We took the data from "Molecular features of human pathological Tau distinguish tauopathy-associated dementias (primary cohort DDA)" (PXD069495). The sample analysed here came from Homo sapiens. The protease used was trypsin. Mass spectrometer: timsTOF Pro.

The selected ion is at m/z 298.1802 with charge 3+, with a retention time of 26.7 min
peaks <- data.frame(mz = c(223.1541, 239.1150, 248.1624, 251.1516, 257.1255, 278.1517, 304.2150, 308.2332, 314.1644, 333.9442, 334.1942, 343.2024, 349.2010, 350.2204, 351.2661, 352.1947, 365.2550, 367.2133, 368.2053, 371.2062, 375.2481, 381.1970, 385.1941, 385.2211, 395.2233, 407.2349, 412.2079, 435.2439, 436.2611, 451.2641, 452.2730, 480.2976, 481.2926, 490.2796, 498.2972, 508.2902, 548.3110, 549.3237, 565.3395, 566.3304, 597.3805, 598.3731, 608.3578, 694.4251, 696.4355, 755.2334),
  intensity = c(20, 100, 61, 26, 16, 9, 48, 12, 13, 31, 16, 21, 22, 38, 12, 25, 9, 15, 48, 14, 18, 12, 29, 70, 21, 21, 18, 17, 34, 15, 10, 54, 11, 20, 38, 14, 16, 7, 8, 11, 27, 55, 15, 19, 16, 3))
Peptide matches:
1. PTPVIHTK	99%
Elemental formula: C41H69N11O11; Monoisotopic mass: 891.5178 Da; Precursor error: +1.1 ppm; Share of listed intensity explained: 32%; Protein: Creatine kinase U-type, mitochondrial (CKMT1A, P12532); Protein's organism: Homo sapiens; Stretches of unproven order: P1-T2, T7-K8
Labelled peaks:
- y2, 248.1624
- b3-H2O, 278.1517
- VIH internal, 350.2204
- y3-H2O, 367.2133
- y3, 385.2211
- b4, 395.2233
- VIHT internal, 451.2641
- y4-H2O, 480.2976
- y4, 498.2972
- y5, 597.3805
- y6, 694.4251